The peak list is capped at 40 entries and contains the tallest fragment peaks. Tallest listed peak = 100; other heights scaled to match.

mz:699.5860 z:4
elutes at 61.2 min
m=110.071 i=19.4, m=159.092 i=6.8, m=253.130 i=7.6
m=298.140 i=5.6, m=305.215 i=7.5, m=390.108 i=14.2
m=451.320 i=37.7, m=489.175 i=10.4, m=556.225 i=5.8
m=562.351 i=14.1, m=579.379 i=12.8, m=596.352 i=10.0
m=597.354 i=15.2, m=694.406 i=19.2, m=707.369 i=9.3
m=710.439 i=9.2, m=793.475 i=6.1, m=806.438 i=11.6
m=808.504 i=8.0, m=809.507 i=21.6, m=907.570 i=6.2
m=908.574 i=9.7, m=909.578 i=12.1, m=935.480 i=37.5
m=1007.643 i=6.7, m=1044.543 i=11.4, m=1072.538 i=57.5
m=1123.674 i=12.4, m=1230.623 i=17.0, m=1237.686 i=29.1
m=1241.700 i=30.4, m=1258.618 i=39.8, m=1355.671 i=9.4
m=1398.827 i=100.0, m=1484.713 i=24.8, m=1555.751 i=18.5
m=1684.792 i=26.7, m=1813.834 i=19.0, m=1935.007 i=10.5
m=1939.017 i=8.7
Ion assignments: y1 +K[TMTpro] = 451.320 | y2 +Q = 579.379 | y3 +D = 694.406 | b3 +[TMTpro]-DTW = 707.369 | b4 +V = 806.438 | b5 +E = 935.480 | b6 +H = 1072.538 | b7 +W = 1258.618 | b8 +P = 1355.671 | b9 +E = 1484.713 | b10 +A = 1555.751 | b11 +E = 1684.792 | b12 +E = 1813.834 | y2-NH3 = 562.351 | a6 = 1044.543 | a7 = 1230.623 | PEA internal = 298.140 | PEAEE internal = 556.225 | H immonium = 110.071 | W immonium = 159.092 | tag ion = 305.215
Sequences that fit:
  [TMTpro]-DTWVEHWPEAEEC[Carbamidomethyl]QDQK[TMTpro] - near certain, 99%
PTMs: a TMTpro tag on the N-terminus, carbamidomethylation on C13 and a TMTpro tag on K17 | Theoretical neutral mass: 2794.3154 Da | Precursor error: -0.2 ppm | Backbone bonds with an ion: 13 of 16 | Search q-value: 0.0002 | Source protein: Complement C3 (C3, A6KQR3) | Precursor neutral mass: 2794.315 Da

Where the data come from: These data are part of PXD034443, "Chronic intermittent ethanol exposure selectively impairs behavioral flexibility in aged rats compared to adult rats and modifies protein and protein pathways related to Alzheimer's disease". Derived from Rattus norvegicus. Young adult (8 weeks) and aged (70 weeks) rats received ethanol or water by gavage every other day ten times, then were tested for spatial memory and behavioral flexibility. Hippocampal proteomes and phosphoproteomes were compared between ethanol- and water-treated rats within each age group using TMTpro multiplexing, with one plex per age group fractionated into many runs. Recorded for this sample: material: hippocampus; time: aged (70 weeks old at start); tmt mix: ethanol gavage and water gavage rats; fraction: 12. The digest was prepared with trypsin. Instrument = Q Exactive HF.